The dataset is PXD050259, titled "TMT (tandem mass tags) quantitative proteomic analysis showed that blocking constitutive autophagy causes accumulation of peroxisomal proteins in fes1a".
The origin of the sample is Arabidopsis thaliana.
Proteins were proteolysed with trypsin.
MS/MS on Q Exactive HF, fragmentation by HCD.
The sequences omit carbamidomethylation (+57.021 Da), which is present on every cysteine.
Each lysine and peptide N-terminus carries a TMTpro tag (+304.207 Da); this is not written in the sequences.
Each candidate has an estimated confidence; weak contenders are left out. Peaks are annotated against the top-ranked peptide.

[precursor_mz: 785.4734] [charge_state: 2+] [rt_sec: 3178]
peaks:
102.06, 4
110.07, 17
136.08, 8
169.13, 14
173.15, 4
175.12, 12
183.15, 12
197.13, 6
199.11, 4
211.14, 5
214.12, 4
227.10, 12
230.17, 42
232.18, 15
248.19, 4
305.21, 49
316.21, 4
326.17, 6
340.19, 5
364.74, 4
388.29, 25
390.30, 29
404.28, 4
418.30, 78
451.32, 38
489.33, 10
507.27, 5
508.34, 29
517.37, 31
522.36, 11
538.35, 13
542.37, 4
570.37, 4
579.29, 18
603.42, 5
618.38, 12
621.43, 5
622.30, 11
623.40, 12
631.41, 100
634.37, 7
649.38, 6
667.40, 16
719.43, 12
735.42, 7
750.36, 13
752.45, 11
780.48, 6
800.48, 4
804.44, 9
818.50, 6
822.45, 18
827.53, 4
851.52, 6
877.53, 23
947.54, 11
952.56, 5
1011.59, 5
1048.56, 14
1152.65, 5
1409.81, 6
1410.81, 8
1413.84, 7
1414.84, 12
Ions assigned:
m/z 418.30: b1
m/z 305.21: intact tag
m/z 451.32: y1
m/z 390.30: a1
m/z 719.43: b4
m/z 618.38: b3
m/z 623.40: y3
m/z 522.36: y2
m/z 947.54: b6
m/z 752.45: y4
m/z 489.33: b2
m/z 735.42: y4-17
m/z 851.52: y5
m/z 818.50: b5
m/z 952.56: y6
m/z 1152.65: y8
m/z 102.06: immonium E
m/z 800.48: b5-18
Best match: LAETVETAK
Match confidence: secure
Alternative assignments: none
Mods: only the fixed ones; Error: +3.3 ppm; Neutral mass: 1568.932 Da; Residues whose order the peaks leave open: none